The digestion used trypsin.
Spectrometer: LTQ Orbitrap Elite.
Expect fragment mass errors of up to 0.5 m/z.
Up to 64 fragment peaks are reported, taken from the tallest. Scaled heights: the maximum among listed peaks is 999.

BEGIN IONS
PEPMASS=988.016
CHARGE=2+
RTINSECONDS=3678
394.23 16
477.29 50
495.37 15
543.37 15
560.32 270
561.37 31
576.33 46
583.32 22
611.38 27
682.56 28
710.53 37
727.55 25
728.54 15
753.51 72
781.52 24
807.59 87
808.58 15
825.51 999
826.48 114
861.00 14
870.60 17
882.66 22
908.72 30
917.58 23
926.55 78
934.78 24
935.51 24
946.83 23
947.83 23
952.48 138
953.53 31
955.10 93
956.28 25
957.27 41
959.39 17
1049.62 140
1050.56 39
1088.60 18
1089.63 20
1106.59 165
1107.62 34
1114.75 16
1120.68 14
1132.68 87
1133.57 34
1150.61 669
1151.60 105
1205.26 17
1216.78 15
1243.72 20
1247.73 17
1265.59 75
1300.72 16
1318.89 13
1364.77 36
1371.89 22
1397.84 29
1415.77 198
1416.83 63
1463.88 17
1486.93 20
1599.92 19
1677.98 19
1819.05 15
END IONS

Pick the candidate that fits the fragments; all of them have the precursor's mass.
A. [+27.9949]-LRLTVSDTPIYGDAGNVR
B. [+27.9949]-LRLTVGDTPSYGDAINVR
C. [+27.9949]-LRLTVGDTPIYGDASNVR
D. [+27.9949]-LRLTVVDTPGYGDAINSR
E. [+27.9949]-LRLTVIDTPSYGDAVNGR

Answer: D, [+27.9949]-LRLTVVDTPGYGDAINSR. The matched b and y ions number 6 for A, 6 for B, 6 for C, 19 for D and 6 for E.

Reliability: strong, 85%
Annotation: y5+ at 560.32; y9+ at 952.48; y10+ at 1049.62; y11+ at 1150.61; y12+ at 1265.59; y13+ at 1364.77; y17++ at 917.58; b5+ at 611.38; b6+ at 710.53; b7+ at 825.51; b8+ at 926.55; b11+ at 1243.72; b12+ at 1300.72; b13+ at 1415.77; b14+ at 1486.93; b15+ at 1599.92; y9-NH3+ at 935.51; y11-H2O+ at 1132.68; b4-NH3+ at 495.37; b7-H2O+ at 807.59; b13-H2O+ at 1397.84; a5+ at 583.32; a6+ at 682.56; y5+ isotope at 561.37; b7+ isotope at 826.48; y9+ isotope at 953.53; y10+ isotope at 1050.56; y11+ isotope at 1151.60; b13+ isotope at 1416.83